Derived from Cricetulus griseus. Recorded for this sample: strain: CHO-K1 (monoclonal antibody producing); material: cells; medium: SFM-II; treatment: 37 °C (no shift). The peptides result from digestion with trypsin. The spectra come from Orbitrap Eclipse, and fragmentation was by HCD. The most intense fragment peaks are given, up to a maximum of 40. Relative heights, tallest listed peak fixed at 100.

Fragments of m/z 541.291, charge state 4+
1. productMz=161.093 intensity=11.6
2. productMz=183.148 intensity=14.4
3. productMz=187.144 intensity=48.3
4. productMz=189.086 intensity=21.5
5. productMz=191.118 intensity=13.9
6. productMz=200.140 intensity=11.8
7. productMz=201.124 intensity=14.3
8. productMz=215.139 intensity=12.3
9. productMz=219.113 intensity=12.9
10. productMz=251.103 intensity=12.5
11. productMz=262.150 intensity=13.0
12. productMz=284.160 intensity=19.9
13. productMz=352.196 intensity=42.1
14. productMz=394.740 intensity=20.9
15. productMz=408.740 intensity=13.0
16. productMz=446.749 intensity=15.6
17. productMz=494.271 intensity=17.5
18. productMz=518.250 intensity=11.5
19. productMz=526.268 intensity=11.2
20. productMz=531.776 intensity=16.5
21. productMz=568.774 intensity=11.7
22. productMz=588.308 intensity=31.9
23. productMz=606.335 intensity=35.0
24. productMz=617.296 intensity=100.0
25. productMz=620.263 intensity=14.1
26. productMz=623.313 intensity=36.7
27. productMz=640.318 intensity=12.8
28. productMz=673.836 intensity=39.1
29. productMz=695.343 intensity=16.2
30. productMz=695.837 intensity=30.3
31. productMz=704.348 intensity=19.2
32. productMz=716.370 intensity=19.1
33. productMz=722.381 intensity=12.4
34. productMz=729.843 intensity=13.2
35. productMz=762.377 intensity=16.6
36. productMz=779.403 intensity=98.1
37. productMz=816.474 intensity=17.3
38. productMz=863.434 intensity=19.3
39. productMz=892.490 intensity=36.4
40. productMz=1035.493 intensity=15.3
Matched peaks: 262.150 is y2 +SR; 762.377 is y6; 1035.493 is y8 +C[Carbamidomethyl]L; 518.250 is y8++; 568.774 is y9++ +T; 617.296 is y10++ +P; 673.836 is y11++ +L; 606.335 is b5; 352.196 is b6++ +P; 816.474 is b7 +L; 408.740 is b7++
Peptide: LQHINPLLPTC[Carbamidomethyl]LNKEESR
Estimated confidence: 90%
Mods: carbamidomethylation on C11 | Molecular formula: C93H156N28O29S | Theoretical neutral mass: 2161.1314 Da | Intensity explained: 33% | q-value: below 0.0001 | Residues whose order the peaks leave open: L1-N5, C11-L12, N13-E16, S17-R18